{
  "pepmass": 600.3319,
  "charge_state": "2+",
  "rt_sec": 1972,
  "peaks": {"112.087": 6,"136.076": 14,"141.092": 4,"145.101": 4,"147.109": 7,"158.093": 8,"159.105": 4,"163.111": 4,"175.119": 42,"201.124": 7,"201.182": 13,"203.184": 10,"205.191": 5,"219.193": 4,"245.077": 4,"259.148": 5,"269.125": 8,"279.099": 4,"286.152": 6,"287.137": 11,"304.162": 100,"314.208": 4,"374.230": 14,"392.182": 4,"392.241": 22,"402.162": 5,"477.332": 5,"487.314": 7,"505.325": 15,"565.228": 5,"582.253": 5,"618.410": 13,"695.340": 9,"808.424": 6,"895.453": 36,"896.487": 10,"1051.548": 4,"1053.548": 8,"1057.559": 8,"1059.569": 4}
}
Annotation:
y1	175.119
y2	304.162
y4	582.253
y5	695.340
y6	808.424
b1	392.241
b2	505.325
b3	618.410
b5	896.487
y1-17	158.093
y2-18	286.152
y2-17	287.137
y3-17	402.162
y4-17	565.228
b2-18	487.314
a2	477.332
internal DE	245.077
internal YD	279.099
internal LYD	392.182
imm(R-17)	112.087
imm(Y)	136.076
Ranked matches:
  (itraq8)-SILYDER (0.99)
Formula: C46[13C]7H86N13[15N]O17 | Error: -0.7 ppm | Backbone bonds with an ion: 5 of 6 | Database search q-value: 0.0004 | Protein: Proteasome subunit alpha type (PSMA2, A0A452ECN4) | Measured neutral mass: 1198.649 Da | Order taken from the database: Y4-D5

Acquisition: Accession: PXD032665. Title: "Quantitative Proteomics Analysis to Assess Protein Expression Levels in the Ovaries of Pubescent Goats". This sample is of Capra hircus origin. Recorded for this sample: strain: Anhui white goat; material: ovary; itraq mix: prepubertal and pubertal ovaries. Protease used: trypsin. Which instrument? Q Exactive HF.